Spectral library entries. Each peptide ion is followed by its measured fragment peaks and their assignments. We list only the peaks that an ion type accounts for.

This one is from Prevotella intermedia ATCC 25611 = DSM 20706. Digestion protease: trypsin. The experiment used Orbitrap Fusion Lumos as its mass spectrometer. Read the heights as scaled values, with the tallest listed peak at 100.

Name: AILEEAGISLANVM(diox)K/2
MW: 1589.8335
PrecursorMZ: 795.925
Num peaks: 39
102.054 3 immonium E
129.102 5 y1-H2O
147.113 11 y1
157.133 69 a2
185.128 100 b2
199.181 5 internal-IL-CO
201.087 8 internal-EA
201.123 6 internal-IS
214.119 5 internal-NV
215.139 21 internal-LE-CO
227.175 9 internal-IL
241.082 5 internal-EE-H2O
243.134 44 internal-LE
258.109 4 internal-EAG
259.092 10 internal-EE
298.212 31 b3
299.172 7 internal-LAN
310.143 46 y2
330.129 7 internal-EEA
356.218 4 internal-ILE
372.177 23 internal-LEE
409.212 26 y3
427.255 12 b4
443.214 19 internal-LEEA
448.187 7 internal-ANVM(diox)
506.229 9 y4-NH3
523.255 44 y4
594.293 42 y5
627.335 5 b6
684.355 7 b7
707.376 24 y6
777.382 8 y7-NH3
907.491 15 y8
964.513 63 y9
1035.550 40 y10
1146.585 6 y11-H2O
1164.593 42 y11
1293.637 30 y12
1406.719 20 y13
P(correct): 0.90

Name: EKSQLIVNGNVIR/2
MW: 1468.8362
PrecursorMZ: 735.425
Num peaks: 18
102.055 10 a1
175.119 22 y1
240.134 62 b2-H2O
258.145 21 b2
327.167 13 b3-H2O
329.182 16 internal-SQL
345.177 15 b3
455.225 8 b4-H2O
457.276 7 internal-KSQL
558.334 21 y5
568.310 11 b5-H2O
672.380 55 y6
771.448 100 y7
884.532 92 y8
997.617 52 y9
1125.675 19 y10
1212.708 64 y11
1213.711 68 y11 isotope
P(correct): 0.99